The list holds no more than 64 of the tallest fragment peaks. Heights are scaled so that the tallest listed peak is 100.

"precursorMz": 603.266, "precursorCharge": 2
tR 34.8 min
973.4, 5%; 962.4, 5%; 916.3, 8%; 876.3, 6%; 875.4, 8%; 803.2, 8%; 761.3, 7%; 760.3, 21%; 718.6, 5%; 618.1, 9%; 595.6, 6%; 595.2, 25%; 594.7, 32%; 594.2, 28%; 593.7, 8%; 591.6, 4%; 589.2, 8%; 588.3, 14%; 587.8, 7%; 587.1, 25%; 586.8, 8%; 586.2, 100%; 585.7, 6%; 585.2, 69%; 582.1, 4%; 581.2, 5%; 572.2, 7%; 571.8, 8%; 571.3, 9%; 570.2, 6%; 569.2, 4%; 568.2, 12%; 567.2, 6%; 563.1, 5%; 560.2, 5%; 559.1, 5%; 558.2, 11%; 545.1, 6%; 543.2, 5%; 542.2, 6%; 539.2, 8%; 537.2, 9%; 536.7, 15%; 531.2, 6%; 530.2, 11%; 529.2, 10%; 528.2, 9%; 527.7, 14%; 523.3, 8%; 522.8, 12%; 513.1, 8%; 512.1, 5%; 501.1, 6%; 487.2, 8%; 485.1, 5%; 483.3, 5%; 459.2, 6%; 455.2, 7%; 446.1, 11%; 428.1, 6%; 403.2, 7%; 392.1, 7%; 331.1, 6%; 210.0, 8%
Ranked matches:
1. AGDSDGDGKIGVD [high]
Chemical formula: C47H76N14O23; Calculated monoisotopic mass: 1204.5208 Da; Intensity explained: 29%; Observed mass: 1204.517 Da; Peptide ends: one end was not made by the enzyme; Order not shown by the fragments: G6-D7, G8-K9
Explained peaks: {"y4": 403.2, "y6": 588.3, "y8": 760.3, "y9": 875.4, "y10": 962.4, "y11++": 539.2, "y12++": 568.2, "b4": 331.1, "b5": 446.1, "b7": 618.1, "b9": 803.2, "b10": 916.3, "b11": 973.4, "b12++": 536.7, "y6-H2O": 570.2, "y6-NH3": 571.3, "y11-H2O++": 530.2, "b5-H2O": 428.1, "b6-H2O": 485.1, "parent-H2O++": 594.7, "y8 iso1": 761.3}

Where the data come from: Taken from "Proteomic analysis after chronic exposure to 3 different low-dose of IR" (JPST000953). Conditions of this sample: organism: Oryzias latipes; material: whole body. Cleavage enzyme: trypsin. Fragment m/z values are accurate only to about 0.5.